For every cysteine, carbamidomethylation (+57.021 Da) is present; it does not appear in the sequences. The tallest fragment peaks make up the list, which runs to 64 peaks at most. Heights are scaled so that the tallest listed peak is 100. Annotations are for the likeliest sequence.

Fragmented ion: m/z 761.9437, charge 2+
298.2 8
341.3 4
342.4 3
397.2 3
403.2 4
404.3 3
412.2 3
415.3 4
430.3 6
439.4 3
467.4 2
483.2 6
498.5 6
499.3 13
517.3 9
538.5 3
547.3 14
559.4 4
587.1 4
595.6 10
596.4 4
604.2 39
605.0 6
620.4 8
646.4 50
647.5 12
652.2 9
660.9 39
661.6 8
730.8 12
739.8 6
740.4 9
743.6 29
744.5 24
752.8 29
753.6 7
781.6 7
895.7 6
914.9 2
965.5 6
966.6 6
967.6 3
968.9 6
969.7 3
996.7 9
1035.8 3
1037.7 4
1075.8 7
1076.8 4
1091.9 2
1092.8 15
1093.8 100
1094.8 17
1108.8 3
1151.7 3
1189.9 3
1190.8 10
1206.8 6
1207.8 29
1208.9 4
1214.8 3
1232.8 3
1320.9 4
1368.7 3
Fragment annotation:
- 517.3: y4
- 781.6: y6
- 895.7: y7
- 996.7: y8
- 1093.8: y9
- 547.3: y9 2+
- 1207.8: y10
- 604.2: y10 2+
- 1320.9: y11
- 660.9: y11 2+
- 430.3: b4
- 1232.8: b11
- 1368.7: b12
- 1075.8: y9-H2O
- 1190.8: y10-NH3
- 595.6: y10-H2O 2+
- 652.2: y11-H2O 2+
- 298.2: b3-H2O
- 412.2: b4-H2O
- 1214.8: b11-H2O
- 499.3: a5 or y8 2+
- 752.8: precursor-H2O 2+
- 1094.8: y9 iso1
- 1208.9: y10 iso1
Leading candidate: TTINPTNYTLLK[+8.0142]K[+8.0142] - confident, 99%
Mass error: -0.6 ppm; Matched intensity: 56%; From protein: Uncharacterized protein (NWMN_1612, A0A0H3K914); Location: 2-14; Protein's organism: Staphylococcus aureus; Measured neutral mass: 1521.873 Da

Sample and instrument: Sample origin: Staphylococcus aureus subsp. aureus str. Newman. The sample: strain: Newman; material: cells; medium: chemically defined medium without methionine; treatment: methionine addition after methionine deprivation; dose: 10 mM methionine. Digestion of the proteins employed trypsin. Low-resolution MS/MS; allow 0.5 m/z on fragment masses.